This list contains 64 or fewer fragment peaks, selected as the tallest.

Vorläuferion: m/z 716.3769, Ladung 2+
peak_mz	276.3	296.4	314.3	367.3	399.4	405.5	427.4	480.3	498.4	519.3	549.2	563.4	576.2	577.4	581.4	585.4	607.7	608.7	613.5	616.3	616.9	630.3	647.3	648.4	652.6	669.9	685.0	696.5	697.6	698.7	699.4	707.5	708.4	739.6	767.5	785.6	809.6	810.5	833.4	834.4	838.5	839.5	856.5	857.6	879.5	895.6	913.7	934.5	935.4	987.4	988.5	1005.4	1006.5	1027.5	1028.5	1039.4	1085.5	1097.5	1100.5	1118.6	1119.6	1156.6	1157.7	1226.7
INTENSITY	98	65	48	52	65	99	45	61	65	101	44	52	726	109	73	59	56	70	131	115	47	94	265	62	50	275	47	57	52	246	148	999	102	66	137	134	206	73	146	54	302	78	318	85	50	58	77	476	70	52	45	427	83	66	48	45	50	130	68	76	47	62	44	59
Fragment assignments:
ion	m/z
y2 +TR	276.3
y3 +E	405.5
y4 +N	519.3
y5 +G	576.2
y6 +A	647.3
y8 +DA	833.4
y9 +T	934.5
y10 +A	1005.4
y11 +I	1118.6
y12^2+ +I	616.3
b3 +VTI	314.3
b4 +I	427.4
b5 +A	498.4
b8 +TDA	785.6
b9 +A	856.5
b10 +G	913.7
b11 +N	1027.5
b12 +E	1156.6
y6-NH3	630.3
y10-H2O	987.4
y11-H2O	1100.5
b3-H2O	296.4
b5-H2O	480.3
b6-H2O	581.4
b7-H2O	696.5
b8-H2O	767.5
b9-H2O	838.5
b10-H2O	895.6
a4	399.4
p-H2O^2+	707.5
y5 iso1	577.4
y6 iso1	648.4
y8 iso1	834.4
b9-H2O iso1	839.5
b9 iso1	857.6
y9 iso1	935.4
y10 iso1	1006.5
b11 iso1	1028.5
y11 iso1	1119.6
b12 iso1	1157.7
Best hit: VTIIATDAAGNETR
ID confidence: almost certain
Monoisotopic mass: 1430.7365 Da; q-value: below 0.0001; Measured neutral mass: 1430.739 Da; Residues whose order the peaks leave open: V1-T2, D7-A8, T13-R14

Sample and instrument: The study's record names Bathymodiolus thermophilus and Bathymodiolus azoricus. Sample conditions: material: gill tissue. Proteins were subjected to digestion with trypsin. MS2 resolution: low (0.5 m/z tolerance).